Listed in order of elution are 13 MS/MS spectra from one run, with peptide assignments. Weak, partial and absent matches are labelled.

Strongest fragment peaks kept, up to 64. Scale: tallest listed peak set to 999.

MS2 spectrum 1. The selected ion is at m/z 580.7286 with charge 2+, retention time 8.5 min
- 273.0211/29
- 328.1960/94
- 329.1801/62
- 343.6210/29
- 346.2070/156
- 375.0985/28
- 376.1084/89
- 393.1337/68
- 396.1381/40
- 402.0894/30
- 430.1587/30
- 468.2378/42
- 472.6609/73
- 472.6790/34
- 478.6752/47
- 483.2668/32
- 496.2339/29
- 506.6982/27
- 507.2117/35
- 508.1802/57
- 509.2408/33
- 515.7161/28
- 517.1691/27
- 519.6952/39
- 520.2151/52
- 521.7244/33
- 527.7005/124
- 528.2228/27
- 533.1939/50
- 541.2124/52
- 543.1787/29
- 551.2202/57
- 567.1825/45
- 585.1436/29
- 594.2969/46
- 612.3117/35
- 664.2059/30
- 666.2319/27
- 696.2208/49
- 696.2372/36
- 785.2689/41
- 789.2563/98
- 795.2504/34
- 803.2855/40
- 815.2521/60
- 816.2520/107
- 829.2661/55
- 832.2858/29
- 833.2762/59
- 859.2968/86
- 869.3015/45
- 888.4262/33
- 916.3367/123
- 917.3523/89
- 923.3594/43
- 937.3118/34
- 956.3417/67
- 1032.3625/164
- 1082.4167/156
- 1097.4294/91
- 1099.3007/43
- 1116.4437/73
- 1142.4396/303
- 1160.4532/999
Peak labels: no ion series assigned
Suggested sequence: no reliable match

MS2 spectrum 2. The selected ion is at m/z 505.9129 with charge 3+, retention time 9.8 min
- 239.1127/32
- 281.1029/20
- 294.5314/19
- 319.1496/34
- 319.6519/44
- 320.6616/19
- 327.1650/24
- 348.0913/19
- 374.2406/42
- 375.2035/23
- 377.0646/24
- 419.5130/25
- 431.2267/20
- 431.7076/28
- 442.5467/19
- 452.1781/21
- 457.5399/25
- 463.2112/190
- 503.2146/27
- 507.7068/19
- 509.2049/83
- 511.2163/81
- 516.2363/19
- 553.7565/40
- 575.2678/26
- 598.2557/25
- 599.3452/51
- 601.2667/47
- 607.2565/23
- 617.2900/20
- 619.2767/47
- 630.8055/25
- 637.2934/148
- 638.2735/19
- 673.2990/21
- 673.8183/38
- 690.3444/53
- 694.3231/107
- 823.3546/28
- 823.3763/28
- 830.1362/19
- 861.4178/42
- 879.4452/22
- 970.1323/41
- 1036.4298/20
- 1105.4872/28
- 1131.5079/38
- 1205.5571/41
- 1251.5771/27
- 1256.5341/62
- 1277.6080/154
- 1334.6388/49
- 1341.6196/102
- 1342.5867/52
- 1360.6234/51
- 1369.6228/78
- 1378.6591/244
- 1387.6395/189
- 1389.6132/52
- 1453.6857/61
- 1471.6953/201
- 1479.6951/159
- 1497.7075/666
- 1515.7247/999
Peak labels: no ion series assigned
Suggested sequence: unidentified

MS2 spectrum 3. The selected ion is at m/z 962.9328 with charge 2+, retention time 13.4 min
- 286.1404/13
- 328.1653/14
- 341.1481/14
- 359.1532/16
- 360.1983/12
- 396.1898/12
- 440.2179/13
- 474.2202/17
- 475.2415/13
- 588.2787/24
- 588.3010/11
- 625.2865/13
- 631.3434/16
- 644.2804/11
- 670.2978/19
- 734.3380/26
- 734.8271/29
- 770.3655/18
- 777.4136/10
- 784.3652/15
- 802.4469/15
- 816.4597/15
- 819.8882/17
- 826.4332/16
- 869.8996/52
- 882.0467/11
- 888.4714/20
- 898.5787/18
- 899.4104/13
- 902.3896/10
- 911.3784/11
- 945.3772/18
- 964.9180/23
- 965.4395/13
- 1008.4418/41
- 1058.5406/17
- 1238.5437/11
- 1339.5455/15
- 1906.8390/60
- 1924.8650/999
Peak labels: 1924.87 -> prec, 869.90 -> y17^2, 1008.44 -> y9, 734.34 -> y14^2, 588.28 -> y6, 670.30 -> y12^2, 770.37 -> b9-H2O, 359.15 -> b4, 341.15 -> b4-H2O, 440.22 -> b5-H2O, 899.41 -> b10-H2O, 911.38 -> y8, 1238.54 -> y11
Suggested sequence: ADTAVGATTEPEH(cam)GGDPSR, 35%; or anything else, 65%

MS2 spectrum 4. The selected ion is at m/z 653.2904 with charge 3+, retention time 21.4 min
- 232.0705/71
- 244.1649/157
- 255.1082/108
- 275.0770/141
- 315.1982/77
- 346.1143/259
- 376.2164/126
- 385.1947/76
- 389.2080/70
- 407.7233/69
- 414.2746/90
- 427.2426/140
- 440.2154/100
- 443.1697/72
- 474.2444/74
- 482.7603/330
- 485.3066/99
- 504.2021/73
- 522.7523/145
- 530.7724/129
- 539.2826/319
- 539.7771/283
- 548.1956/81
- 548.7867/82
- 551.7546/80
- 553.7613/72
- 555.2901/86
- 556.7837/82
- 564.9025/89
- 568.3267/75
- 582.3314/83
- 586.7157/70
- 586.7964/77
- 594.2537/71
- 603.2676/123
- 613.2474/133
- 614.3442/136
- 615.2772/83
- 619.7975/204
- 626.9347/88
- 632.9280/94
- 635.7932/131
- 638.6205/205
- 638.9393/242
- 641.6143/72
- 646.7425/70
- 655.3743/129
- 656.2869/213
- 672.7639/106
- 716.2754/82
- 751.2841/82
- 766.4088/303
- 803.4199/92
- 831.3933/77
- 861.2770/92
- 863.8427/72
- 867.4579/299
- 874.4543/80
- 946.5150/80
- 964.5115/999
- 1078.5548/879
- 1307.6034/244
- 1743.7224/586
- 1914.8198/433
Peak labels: 656.29 -> y12^2, 244.16 -> y2, 427.24 -> y8-H2O^2, 614.34 -> y6, 672.76 -> b12^2, 485.31 -> y5, 414.27 -> y4, 315.20 -> y3, 586.80 -> y11^2
Suggested sequence: AVTPDYDADDEKEAVAPK with an aluminium ion in place of three protons (+23.958 Da) (unlocalised), 40%; or anything else, 60%

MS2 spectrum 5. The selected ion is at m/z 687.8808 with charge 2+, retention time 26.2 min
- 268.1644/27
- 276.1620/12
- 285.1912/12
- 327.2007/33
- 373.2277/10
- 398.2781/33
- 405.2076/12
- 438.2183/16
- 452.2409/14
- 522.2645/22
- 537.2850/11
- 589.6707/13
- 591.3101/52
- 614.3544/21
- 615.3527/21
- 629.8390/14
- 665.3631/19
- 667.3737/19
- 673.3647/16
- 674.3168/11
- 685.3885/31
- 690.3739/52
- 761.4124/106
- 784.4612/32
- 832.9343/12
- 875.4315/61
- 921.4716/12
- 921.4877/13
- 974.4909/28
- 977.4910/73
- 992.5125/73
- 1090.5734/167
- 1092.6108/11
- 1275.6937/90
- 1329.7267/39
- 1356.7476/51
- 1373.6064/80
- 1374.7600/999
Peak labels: 1374.76 -> prec, 1090.57 -> y10, 761.41 -> y7, 1275.69 -> y11, 977.49 -> y9, 690.37 -> y6, 591.31 -> y5, 398.28 -> b3, 784.46 -> b7, 685.39 -> b6, 268.16 -> b2-NH3, 614.35 -> b5, 667.37 -> b6-H2O, 673.36 -> y6-NH3, 629.84 -> y11-NH3^2, 285.19 -> b2, 276.16 -> y2, 405.21 -> y3, 537.29 -> y10-NH3^2
Suggested sequence: VK(cam)LTDAVSVETR, 90%

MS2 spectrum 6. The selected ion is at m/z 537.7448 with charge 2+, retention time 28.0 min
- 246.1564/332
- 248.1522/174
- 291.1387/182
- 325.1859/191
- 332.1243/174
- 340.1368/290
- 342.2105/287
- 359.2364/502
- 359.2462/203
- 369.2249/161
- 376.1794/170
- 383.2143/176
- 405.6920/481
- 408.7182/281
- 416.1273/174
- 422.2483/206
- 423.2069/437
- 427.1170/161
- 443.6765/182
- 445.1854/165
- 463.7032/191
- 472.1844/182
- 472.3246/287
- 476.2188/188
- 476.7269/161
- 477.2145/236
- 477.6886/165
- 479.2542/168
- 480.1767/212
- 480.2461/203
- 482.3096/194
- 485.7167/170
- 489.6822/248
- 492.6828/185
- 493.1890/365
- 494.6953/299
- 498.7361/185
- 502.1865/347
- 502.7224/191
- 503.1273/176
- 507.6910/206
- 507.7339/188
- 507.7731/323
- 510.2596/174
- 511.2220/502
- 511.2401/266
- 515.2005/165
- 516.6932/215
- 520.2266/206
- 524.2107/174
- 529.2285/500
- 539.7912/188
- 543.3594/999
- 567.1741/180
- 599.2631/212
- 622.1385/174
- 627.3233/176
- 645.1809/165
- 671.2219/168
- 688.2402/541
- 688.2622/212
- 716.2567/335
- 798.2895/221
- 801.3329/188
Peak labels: 543.36 -> y5, 359.24 -> y3, 529.23 -> prec-NH3^2, 716.26 -> b6, 246.16 -> y2, 342.21 -> y3-NH3, 472.32 -> y4
Suggested sequence: DNDYAIIAR and an aluminium ion in place of three protons (+23.958 Da), position not fixed by the fragments, 90%

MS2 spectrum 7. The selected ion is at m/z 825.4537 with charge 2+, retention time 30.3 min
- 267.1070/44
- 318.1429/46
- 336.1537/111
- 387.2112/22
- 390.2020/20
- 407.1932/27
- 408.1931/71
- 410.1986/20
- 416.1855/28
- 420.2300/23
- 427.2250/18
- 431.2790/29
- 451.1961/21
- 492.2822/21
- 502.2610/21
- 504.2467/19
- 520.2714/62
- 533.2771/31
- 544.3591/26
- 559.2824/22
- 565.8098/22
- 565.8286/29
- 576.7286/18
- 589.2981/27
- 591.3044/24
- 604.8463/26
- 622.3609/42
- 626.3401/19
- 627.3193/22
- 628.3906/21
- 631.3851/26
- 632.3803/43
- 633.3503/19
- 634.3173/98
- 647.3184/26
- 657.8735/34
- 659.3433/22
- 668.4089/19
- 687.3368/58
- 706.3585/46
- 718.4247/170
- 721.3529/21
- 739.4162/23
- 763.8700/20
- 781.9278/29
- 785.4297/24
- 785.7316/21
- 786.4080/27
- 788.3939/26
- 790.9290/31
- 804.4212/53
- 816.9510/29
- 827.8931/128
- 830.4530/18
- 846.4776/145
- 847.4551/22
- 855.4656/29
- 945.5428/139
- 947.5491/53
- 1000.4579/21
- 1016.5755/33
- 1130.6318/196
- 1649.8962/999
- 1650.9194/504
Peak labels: 1649.90 -> prec, 1130.63 -> y10, 718.42 -> y6, 846.48 -> y7, 945.54 -> y8, 336.15 -> b3, 634.32 -> b6, 520.27 -> b5, 687.34 -> b7-H2O, 804.42 -> b8, 318.14 -> b3-H2O, 622.36 -> y11^2, 657.87 -> y12^2, 1016.58 -> y9, 431.28 -> y3, 816.95 -> prec-NH3^2, 786.41 -> b8-H2O, 407.19 -> b4, 544.36 -> y4, 631.39 -> y5, 739.42 -> y13^2, 565.81 -> y10^2, 492.28 -> a5, 502.26 -> b5-H2O
Suggested sequence: ATYAINAVQSSLAK(cam)R, 70%; or anything else, 30%

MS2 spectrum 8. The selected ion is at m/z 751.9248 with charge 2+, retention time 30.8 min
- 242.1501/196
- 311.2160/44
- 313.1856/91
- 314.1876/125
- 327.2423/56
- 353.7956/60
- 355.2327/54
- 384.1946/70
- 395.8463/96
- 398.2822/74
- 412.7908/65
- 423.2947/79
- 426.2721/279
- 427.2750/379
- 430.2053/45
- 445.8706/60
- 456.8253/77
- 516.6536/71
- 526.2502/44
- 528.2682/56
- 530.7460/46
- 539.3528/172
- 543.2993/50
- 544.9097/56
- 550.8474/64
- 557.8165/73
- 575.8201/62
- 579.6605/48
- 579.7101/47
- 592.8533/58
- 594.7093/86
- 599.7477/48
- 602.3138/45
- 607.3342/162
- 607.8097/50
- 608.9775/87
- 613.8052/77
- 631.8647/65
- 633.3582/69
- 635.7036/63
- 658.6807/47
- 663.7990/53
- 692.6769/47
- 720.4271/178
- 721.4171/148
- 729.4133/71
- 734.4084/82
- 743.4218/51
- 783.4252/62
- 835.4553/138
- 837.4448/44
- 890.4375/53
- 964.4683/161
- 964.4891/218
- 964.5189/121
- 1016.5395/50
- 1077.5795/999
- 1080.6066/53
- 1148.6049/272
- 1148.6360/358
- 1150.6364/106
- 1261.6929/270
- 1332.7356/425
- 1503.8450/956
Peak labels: 1077.58 -> y9, 1332.74 -> y12, 426.27 -> b5, 1148.60 -> y10, 1261.69 -> y11, 964.49 -> y8, 242.15 -> b3, 720.43 -> y6, 539.35 -> b6, 607.33 -> y5, 835.46 -> y7, 783.43 -> b8, 355.23 -> b4, 743.42 -> prec-NH3^2
Suggested sequence: AVAIAIEDIK(cam)TSSK, 65%; or anything else, 35%

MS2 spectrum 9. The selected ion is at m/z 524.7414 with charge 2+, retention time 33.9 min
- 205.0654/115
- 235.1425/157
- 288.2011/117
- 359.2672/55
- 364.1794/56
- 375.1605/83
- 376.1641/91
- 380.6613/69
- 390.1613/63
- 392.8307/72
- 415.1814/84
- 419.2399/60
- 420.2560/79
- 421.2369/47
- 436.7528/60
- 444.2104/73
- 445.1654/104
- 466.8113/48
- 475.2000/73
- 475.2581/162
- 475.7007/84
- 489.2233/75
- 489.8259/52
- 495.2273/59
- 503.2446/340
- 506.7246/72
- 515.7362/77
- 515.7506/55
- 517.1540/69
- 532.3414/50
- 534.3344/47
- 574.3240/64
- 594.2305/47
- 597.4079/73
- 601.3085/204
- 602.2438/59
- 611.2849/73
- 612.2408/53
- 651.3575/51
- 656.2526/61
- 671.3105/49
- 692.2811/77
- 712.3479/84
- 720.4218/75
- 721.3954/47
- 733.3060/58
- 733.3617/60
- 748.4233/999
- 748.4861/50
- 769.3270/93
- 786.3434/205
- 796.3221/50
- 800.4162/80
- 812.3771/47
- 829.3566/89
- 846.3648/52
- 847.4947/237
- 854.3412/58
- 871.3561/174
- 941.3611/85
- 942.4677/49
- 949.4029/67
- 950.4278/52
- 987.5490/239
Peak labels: 786.34 -> y6, 235.14 -> a2, 288.20 -> y2, 769.33 -> y6-NH3, 475.70 -> y7^2 M+1, 515.74 -> prec-H2O^2, 475.20 -> y7^2, 517.15 -> b4, 949.40 -> y7, 419.24 -> y3, 671.31 -> y5
Suggested sequence: VYDDLMLR with an aluminium ion in place of three protons (+23.958 Da) (unlocalised), 75%; or anything else, 25%

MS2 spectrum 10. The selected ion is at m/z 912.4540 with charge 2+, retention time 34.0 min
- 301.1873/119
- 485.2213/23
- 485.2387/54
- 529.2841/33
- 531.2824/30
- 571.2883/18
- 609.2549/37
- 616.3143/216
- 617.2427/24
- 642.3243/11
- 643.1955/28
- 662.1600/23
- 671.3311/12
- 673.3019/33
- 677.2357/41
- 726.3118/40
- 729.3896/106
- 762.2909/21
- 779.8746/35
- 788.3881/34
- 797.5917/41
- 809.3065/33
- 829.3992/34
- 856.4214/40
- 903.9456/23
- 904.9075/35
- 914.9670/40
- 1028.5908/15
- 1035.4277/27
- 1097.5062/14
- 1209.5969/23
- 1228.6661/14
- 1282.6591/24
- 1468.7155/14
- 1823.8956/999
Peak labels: 1823.90 -> prec, 616.31 -> y6, 301.19 -> y3, 729.39 -> y7, 485.24 -> b6, 529.28 -> y5, 1282.66 -> y14, 903.95 -> prec-NH3^2, 1468.72 -> y16
Suggested sequence: IGGAGEGGAS(-h2o)DGAILSPMPGK, 20%; or IGGAGEGGASD(-h2o)GAILSPMPGK, 20%; or anything else, 60%
Positional isomers that this scan does not fully resolve.

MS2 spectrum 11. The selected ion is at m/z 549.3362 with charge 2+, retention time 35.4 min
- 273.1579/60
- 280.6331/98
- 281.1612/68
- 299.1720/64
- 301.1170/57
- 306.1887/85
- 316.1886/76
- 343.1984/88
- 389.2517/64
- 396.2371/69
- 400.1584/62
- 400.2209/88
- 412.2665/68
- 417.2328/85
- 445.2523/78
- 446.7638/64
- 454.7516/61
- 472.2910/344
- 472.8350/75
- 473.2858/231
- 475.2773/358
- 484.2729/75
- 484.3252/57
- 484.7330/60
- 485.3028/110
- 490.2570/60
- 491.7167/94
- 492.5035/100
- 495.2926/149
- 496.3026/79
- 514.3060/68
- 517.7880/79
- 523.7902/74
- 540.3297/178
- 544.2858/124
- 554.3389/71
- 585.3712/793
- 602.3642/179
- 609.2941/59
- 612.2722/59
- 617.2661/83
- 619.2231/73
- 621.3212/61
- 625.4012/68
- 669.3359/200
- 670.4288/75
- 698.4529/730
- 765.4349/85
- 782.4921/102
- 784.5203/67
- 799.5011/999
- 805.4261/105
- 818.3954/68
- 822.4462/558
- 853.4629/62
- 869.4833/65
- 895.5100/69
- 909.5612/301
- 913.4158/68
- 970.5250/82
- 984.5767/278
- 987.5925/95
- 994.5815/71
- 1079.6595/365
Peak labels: 799.50 -> y7, 585.37 -> y5, 698.45 -> y6, 475.28 -> b9-NH3^2, 472.29 -> y4, 909.56 -> y8-H2O, 984.58 -> y9, 540.33 -> prec-H2O^2, 495.29 -> b5-H2O, 782.49 -> b7, 343.20 -> int QTI, 400.22 -> b4, 316.19 -> y3, 484.27 -> y9-NH3^2, 281.16 -> b3-H2O, 299.17 -> b3, 484.33 -> int TIIR
Suggested sequence: LGQTIIRPSI, 99%

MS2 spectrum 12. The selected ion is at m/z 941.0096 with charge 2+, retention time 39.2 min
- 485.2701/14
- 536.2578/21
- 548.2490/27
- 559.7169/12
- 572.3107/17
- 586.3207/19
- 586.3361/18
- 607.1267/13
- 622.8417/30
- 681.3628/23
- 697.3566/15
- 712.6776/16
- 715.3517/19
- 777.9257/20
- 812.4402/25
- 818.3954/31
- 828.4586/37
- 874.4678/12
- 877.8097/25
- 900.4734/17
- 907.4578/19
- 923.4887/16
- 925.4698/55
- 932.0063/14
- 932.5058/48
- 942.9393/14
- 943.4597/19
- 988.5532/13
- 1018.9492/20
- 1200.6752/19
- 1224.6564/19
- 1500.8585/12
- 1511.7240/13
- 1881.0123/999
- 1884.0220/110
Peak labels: 1881.01 -> prec, 925.47 -> y8, 932.51 -> prec-NH3^2, 828.46 -> b7, 812.44 -> y14^2, 681.36 -> y6, 777.93 -> b14-NH3^2, 715.35 -> b6, 1200.68 -> b10, 586.32 -> b5, 907.46 -> y8-H2O, 697.36 -> b6-H2O, 485.27 -> b4, 932.01 -> prec-H2O^2
Suggested sequence: (cam)-SLINTEIKPFTAQAYK, 40%; or anything else, 60%

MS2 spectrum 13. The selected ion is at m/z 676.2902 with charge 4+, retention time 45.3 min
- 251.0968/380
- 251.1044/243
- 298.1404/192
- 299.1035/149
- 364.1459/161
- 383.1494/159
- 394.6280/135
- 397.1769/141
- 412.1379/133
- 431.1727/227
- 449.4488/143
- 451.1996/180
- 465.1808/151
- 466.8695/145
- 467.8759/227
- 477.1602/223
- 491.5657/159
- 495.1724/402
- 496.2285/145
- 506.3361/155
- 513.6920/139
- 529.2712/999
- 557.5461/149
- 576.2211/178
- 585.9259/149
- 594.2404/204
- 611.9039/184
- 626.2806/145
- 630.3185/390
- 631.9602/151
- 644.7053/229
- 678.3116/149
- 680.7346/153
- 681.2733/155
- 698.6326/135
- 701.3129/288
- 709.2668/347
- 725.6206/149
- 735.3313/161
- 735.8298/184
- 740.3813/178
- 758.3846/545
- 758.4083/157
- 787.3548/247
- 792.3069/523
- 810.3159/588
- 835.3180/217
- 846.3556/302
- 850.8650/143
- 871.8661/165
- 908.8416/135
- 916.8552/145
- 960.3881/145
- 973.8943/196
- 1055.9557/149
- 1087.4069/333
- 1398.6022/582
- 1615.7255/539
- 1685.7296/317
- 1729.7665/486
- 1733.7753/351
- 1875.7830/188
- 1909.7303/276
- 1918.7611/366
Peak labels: no ion series assigned
Suggested sequence: no reliable match

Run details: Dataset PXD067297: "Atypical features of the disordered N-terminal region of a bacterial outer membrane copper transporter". Species: Caulobacter vibrioides NA1000. The sample: strain: NA1000; medium: PYE. Enzymatic digestion was performed using trypsin. Instrument: timsTOF Pro.